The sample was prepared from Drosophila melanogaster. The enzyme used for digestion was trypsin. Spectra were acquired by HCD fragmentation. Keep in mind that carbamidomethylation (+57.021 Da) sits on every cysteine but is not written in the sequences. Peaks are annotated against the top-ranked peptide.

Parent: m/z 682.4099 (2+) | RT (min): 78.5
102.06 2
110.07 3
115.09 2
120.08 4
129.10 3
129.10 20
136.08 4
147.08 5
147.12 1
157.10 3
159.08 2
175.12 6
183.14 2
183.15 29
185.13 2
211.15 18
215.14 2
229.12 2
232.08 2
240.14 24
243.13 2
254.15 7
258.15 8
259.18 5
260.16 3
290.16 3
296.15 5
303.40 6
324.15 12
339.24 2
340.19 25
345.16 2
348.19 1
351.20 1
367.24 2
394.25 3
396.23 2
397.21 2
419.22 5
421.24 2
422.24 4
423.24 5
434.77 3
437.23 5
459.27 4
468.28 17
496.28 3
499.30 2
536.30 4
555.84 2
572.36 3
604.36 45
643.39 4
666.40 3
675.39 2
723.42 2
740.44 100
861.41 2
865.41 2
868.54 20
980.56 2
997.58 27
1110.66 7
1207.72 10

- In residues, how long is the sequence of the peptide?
  13 residues long.

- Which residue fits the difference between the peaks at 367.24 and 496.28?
  Peak-to-peak difference 129.04; matches glutamate (E), residue mass 129.04.

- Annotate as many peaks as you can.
  y(7) 740.44
y(11)(2+) 604.36
int PI-CO 183.15
y(9) 997.58
int PIE 340.19
int EK-H2O 240.14
y(8) 868.54
a(2) 129.10
int PI 211.15
a(5) 468.28
y(11) 1207.72
int EK 258.15
b(3) 254.15
y(10) 1110.66
y(1) 175.12
y(4) 459.27
y(6) 643.39
b(5) 496.28
b(2) 157.10
y(5) 572.36
y(8)(2+) 434.77
int IE 243.13
b(4) 367.24
y(9)(2+) 499.30
int AL 185.13
int IE-CO 215.14
y(7)-NH3 723.42
y(9)-NH3 980.56
a(4) 339.24
y(10)(2+) 555.84

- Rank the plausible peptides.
  GVPIEKPALGINR
Conf.: 99%
Alternatives: nothing close

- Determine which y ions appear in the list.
  y1, y4, y5, y6, y7, y8, y9, y10 and y11.

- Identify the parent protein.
  HL08109p (Acaa, Q9VL70), residues 80 to 92.